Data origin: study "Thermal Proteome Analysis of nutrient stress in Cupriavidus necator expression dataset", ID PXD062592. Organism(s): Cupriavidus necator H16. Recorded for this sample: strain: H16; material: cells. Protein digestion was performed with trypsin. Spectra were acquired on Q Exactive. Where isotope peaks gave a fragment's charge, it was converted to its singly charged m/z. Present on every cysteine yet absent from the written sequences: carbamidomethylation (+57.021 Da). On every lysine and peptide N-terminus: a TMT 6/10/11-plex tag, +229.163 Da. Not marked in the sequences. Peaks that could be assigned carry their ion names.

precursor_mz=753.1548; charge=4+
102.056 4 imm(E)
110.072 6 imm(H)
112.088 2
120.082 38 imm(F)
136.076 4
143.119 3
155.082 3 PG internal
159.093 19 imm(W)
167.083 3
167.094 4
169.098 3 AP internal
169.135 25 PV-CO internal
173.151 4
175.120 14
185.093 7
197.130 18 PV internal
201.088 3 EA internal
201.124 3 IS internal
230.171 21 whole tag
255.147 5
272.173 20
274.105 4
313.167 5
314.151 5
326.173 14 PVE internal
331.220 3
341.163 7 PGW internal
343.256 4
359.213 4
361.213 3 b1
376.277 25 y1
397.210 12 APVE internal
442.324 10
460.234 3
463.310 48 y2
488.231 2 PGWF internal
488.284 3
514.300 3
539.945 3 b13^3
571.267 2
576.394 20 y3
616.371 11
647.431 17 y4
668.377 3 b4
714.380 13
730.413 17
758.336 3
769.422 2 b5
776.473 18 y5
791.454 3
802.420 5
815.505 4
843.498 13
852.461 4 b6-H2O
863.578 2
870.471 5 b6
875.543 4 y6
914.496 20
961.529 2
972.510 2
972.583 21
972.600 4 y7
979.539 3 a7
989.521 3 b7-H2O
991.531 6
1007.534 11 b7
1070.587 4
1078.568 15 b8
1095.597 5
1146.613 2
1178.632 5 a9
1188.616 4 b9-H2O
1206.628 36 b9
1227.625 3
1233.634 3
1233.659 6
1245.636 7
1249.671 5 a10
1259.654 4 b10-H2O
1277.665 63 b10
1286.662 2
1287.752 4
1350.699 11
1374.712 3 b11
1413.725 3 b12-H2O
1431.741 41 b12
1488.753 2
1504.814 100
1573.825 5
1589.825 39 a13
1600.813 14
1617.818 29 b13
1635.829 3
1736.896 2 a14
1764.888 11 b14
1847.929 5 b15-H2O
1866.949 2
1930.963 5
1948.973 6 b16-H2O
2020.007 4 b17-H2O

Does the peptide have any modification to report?
No modification to report.

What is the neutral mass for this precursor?
Evaluating 4 × (m/z − 1.00728) gives 3008.590 Da.

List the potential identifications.
MLGHTTHAQAPGWFTTAPVEAISK
Match confidence: confident, 99%

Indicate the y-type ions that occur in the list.
y1, y2, y3, y4, y5, y6 and y7.

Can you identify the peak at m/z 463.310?
The peak at m/z 463.310 belongs to y2, i.e. the last 2 residues (SK), charge 1+.